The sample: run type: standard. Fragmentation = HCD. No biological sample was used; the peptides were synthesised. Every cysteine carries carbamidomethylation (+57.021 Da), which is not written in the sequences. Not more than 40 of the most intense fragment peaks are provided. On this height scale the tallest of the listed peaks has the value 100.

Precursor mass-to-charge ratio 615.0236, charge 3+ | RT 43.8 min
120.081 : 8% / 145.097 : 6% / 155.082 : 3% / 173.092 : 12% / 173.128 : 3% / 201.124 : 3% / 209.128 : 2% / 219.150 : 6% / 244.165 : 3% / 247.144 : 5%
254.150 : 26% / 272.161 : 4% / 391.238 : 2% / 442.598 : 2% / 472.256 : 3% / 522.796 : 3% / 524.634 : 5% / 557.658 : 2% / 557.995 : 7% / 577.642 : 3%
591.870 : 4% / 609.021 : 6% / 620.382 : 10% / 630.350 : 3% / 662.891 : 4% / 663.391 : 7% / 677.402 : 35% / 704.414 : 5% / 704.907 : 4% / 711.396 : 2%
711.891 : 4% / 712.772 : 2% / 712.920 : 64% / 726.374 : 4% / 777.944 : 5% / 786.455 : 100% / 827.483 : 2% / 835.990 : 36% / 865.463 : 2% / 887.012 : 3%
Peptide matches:
1. ATVFANGSLLLTQVRPR: 90%
Error: +0.8 ppm; Bond coverage: 7 of 16; Neutral mass: 1842.049 Da; Order not shown by the fragments: A1-T2, S8-R15, P16-R17
What each peak is: {"120.08": "imm. F", "145.10": "a2", "155.08": "b2-H2O", "173.09": "b2", "173.13": "int. TV-CO", "201.12": "int. TV", "219.15": "int. VF-CO", "244.17": "a3", "247.14": "int. VF", "254.15": "b3-H2O", "272.16": "b3", "472.26": "b5-H2O", "591.87": "y10 2+", "609.02": "precursor-H2O 3+", "620.38": "y11 2+", "677.40": "y12 2+", "704.41": "y13-NH3 2+", "712.92": "y13 2+", "777.94": "b15-NH3 2+", "786.46": "b15 2+", "827.48": "y15-NH3 2+", "835.99": "y15 2+"}